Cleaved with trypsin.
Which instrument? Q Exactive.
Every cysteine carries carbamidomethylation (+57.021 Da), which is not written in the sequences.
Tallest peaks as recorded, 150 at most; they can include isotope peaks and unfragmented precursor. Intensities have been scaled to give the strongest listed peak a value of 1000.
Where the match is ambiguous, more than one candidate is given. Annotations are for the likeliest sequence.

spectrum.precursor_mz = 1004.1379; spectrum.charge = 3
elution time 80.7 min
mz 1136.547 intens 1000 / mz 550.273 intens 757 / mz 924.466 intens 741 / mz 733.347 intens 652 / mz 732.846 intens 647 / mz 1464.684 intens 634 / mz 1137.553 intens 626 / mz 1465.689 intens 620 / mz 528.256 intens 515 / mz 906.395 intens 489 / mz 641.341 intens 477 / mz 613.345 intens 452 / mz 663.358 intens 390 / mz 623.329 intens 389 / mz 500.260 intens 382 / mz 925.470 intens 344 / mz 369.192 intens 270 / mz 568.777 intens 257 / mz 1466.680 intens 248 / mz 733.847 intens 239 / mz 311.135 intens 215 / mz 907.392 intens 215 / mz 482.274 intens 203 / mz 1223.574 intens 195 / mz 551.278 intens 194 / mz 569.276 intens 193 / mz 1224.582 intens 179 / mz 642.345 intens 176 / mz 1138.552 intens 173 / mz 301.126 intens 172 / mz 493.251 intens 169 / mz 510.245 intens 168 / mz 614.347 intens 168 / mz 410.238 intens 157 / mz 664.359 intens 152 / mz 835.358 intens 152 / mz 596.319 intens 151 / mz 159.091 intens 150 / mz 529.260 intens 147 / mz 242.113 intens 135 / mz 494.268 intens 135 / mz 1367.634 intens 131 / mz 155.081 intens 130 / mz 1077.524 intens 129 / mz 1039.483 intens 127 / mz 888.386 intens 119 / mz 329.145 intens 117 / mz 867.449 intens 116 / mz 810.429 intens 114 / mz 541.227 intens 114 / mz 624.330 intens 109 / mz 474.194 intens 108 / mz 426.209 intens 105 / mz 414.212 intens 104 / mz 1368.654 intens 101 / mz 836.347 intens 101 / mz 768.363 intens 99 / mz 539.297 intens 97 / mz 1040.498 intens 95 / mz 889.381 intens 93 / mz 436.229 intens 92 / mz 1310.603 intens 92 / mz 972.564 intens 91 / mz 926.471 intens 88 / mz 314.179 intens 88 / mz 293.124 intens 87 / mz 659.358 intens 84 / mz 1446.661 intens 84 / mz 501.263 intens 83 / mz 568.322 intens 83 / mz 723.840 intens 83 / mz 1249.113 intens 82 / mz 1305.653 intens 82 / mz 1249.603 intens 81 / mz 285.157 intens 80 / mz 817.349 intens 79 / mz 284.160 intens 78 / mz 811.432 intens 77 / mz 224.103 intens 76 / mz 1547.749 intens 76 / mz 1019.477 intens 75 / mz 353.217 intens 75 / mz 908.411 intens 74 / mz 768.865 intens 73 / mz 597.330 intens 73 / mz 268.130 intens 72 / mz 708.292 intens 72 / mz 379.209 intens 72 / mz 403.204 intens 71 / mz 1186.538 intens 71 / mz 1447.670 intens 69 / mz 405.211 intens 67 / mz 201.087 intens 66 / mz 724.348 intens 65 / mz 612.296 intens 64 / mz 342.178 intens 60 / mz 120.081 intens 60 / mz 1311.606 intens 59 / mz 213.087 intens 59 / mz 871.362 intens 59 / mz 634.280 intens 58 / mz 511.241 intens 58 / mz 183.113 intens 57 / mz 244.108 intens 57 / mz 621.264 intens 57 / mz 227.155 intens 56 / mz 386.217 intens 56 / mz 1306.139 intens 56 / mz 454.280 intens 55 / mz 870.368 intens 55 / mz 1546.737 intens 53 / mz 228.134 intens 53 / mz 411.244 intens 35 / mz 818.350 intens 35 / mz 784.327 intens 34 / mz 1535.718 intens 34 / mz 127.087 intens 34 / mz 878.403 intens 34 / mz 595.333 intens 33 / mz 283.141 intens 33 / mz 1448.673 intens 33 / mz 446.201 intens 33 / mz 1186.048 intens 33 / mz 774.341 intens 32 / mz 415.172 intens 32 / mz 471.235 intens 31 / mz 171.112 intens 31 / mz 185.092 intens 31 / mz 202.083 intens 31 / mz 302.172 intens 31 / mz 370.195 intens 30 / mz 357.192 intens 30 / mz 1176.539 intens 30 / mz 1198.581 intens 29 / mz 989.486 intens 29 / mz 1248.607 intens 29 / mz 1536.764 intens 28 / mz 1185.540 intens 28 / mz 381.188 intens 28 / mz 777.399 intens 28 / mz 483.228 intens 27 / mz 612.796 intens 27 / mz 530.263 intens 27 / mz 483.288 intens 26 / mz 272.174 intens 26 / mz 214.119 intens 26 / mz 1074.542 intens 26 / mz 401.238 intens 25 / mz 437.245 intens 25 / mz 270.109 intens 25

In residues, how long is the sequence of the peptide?
It has 33 residues.

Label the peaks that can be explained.
y3 at 379.21; y4 at 436.23; y5 at 493.25; y6 at 550.27; y7 at 663.36; y8 at 810.43; y9 at 867.45; y10 at 924.47; y11 at 1039.48; y12 at 1136.55; y12²⁺ at 568.78; y13 at 1223.57; y13²⁺ at 612.30; y14 at 1310.60; y15 at 1367.63; y16 at 1464.68; y16²⁺ at 732.85; y17 at 1535.72; y17²⁺ at 768.36; y26²⁺ at 1185.54; b3 at 228.13; b4 at 285.16; b5 at 342.18; b6 at 528.26; b7 at 641.34; b17 at 1546.74; y11-H2O²⁺ at 511.24; y16-H2O at 1446.66; y16-H2O²⁺ at 723.84; y26-H2O²⁺ at 1176.54; b6-H2O at 510.25; b7-H2O at 623.33; a5 at 314.18; a6 at 500.26; a7 at 613.35; int PG-CO at 127.09; int PG at 155.08; int GL at 171.11; int SP at 185.09; int SN at 202.08; int PD at 213.09; int PGS-H2O at 224.10; int PGS at 242.11; int GW at 244.11; int PDG at 270.11; int NAP at 283.14; int GGW at 301.13; int PGSS at 329.15; int GWI at 357.19; int LGGW at 414.21; int PDGGF at 474.19; int PGSSPD at 541.23; F immonium at 120.08; W immonium at 159.09; a6 M+1 at 501.26; b6 M+1 at 529.26; b6 M+2 at 530.26; y6 M+1 at 551.28; y12²⁺ M+1 at 569.28; y13²⁺ M+1 at 612.80; a7 M+1 at 614.35; b7-H2O M+1 at 624.33; b7 M+1 at 642.35; y7 M+1 at 664.36; y16-H2O²⁺ M+1 at 724.35; y16²⁺ M+1 at 733.35; y16²⁺ M+2 at 733.85; y17²⁺ M+1 at 768.87; y8 M+1 at 811.43; y10 M+1 at 925.47; y10 M+2 at 926.47; y11 M+1 at 1040.50; y12 M+1 at 1137.55; y12 M+2 at 1138.55; y26²⁺ M+1 at 1186.05; y26²⁺ M+2 at 1186.54; y13 M+1 at 1224.58; y14 M+1 at 1311.61; y15 M+1 at 1368.65; y16-H2O M+1 at 1447.67; y16-H2O M+2 at 1448.67; y16 M+1 at 1465.69; y16 M+2 at 1466.68; b17 M+1 at 1547.75

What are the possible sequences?
GGLGGWIPTSFGGSSNAPGSSPDGGFLGGGGRF
Probability: 0.99